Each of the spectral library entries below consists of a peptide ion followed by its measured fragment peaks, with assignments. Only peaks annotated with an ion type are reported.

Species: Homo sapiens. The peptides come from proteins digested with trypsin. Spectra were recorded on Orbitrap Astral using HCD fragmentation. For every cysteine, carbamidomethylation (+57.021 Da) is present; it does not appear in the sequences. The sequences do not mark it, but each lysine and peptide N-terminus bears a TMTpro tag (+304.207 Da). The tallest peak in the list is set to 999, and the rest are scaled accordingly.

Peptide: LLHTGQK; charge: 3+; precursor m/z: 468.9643
110.071 999 imm(H)
239.113 46 int(HT)
251.150 53 int(LH)
281.679 76 y2-17^2+
305.214 118 intact tag
310.189 34 y3-17^2+
334.724 200 b3^2+
376.242 72 b4-18^2+
385.247 94 b4^2+
390.304 119 a1
404.753 51 b5-18^2+
413.758 48 b5^2+
418.298 553 b1
428.753 99 y5-18^2+
437.757 74 y5^2+
451.321 315 y1
462.961 146 p-18^3+
477.787 45 b6^2+
485.294 39 y6-18^2+
503.389 79 a2
531.383 912 b2
562.352 75 y2-17
579.378 110 y2
636.399 315 y3
640.443 64 a3
668.440 97 b3
719.441 34 y4-18
737.447 241 y4
Probability correct: 90%

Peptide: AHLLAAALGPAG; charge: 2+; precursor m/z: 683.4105
226.118 153 y3-18
244.129 567 y3
376.249 144 b1
441.279 999 b6^2+
513.311 467 b2
561.849 360 b9^2+
626.389 263 b3
739.478 350 b4
810.519 518 b5
881.559 513 b6
952.589 341 b7
Probability correct: 99%

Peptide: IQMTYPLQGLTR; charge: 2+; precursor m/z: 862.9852
175.118 268 y1
305.213 374 intact tag
361.151 222 int(QMT)
390.300 260 a1
418.300 999 b1
546.357 381 b2
677.396 396 b3
778.446 209 b4
784.464 280 y7
930.500 212 y8-17
941.511 425 b5
1048.583 228 y9
1307.682 288 y11
Probability correct: 99%